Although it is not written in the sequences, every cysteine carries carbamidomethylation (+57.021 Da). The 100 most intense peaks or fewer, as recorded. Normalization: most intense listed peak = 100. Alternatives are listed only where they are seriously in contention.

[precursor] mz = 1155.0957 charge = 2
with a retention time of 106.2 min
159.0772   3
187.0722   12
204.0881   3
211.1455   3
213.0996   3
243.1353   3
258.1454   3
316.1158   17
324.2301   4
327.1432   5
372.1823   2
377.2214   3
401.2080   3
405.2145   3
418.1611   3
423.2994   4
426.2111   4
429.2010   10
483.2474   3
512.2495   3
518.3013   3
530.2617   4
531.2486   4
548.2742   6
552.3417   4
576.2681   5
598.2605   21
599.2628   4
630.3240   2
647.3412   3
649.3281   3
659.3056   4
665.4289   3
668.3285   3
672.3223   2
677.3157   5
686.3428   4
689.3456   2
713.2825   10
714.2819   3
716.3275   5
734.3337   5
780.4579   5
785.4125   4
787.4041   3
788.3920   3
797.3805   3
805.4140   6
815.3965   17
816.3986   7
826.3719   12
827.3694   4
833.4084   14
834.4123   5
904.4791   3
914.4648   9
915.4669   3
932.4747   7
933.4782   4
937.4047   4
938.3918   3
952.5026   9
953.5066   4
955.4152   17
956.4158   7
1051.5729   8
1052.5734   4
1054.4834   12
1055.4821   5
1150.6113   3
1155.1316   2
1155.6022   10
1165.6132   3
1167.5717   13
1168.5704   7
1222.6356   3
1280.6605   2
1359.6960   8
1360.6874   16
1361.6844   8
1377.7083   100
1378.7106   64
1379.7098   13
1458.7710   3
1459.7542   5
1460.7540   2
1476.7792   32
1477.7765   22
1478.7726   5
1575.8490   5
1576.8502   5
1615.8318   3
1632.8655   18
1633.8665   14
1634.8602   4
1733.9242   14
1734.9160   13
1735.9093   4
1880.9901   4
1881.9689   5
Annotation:
  213.0996 y2 +GH
  327.1432 y3 +N
  426.2111 y4 +V
  598.2605 y6 +GD
  713.2825 y7 +D
  826.3719 y8 +L
  955.4152 y9 +E
  1054.4834 y10 +V
  1167.5717 y11 +L
  1280.6605 y12 +I
  1377.7083 y13 +P
  1476.7792 y14 +V
  1575.8490 y15 +V
  1632.8655 y16 +G
  1733.9242 y17 +T
  1880.9901 y18 +F
  187.0722 b2 +GE
  316.1158 b3 +E
  429.2010 b4 +L
  576.2681 b5 +F
  677.3157 b6 +T
  734.3337 b7 +G
  833.4084 b8 +V
  932.4747 b9 +V
  937.4047 y9-H2O
  938.3918 y9-NH3
  1359.6960 y13-H2O
  1360.6874 y13-NH3
  1458.7710 y14-H2O
  1459.7542 y14-NH3
  1615.8318 y16-NH3
  659.3056 b6-H2O
  716.3275 b7-H2O
  815.3965 b8-H2O
  914.4648 b9-H2O
  159.0772 a2
  401.2080 a4
  548.2742 a5
  805.4140 a8
  904.4791 a9
  211.1455 internal PI
  243.1353 internal EL
  258.1454 internal TGV
  324.2301 internal PIL
  405.2145 internal FTGV
  423.2994 internal VPIL
  552.3417 internal PILVE
  665.4289 internal PILVEL
  599.2628 y6 iso1
  714.2819 y7 iso1
  816.3986 b8-H2O iso1
  827.3694 y8 iso1
  834.4123 b8 iso1
  915.4669 b9-H2O iso1
  933.4782 b9 iso1
  956.4158 y9 iso1
  1055.4821 y10 iso1
  1168.5704 y11 iso1
  1361.6844 y13-NH3 iso1
  1378.7106 y13 iso1
  1379.7098 y13 iso2
  1460.7540 y14-NH3 iso1
  1477.7765 y14 iso1
  1478.7726 y14 iso2
  1576.8502 y15 iso1
  1633.8665 y16 iso1
  1634.8602 y16 iso2
  1734.9160 y17 iso1
  1735.9093 y17 iso2
Assignment: GEELFTGVVPILVELDGDVNGH (very high)
Modified residues: none; Elemental formula: C103H161N25O35; Theoretical neutral mass: 2308.1587 Da; Matched intensity: 85%; Cleavages seen: 18 of 21; Species: Aequorea victoria; Cleavage: one end was not made by the enzyme

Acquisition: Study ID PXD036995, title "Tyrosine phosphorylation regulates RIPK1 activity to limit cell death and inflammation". Species sampled: Homo sapiens. Recorded for this sample: strain: HEK293T; material: cells; genotype: overexpression of Flag-tagged human RIPK1; treatment: anti-Flag pull-down of Flag-RIPK1; extract: anti-Flag immunoprecipitate, in-gel tryptic digest. The peptides result from digestion with trypsin. For these measurements the instrument was Orbitrap Fusion and fragmentation was done by HCD.